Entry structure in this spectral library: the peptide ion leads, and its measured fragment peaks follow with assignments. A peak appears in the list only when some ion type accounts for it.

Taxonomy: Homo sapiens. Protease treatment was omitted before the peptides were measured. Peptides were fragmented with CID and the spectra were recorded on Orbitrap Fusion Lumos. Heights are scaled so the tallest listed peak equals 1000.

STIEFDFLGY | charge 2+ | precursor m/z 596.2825
182.081 <42> "y1"
239.103 <131> "y2"
352.187 <129> "y3"
376.187 <46> "internal DFL"
413.203 <22> "b4-H2O"
431.214 <158> "b4"
433.210 <60> "internal DFLG"
499.256 <610> "y4"
560.275 <104> "b5-H2O"
578.283 <932> "b5"
614.283 <1000> "y5"
693.311 <751> "b6"
761.351 <207> "y6"
840.380 <166> "b7"
890.393 <50> "y7"
935.451 <60> "b8-H2O"
953.463 <294> "b8"
992.483 <28> "b9-H2O"
1010.485 <175> "b9"
ID confidence: 0.99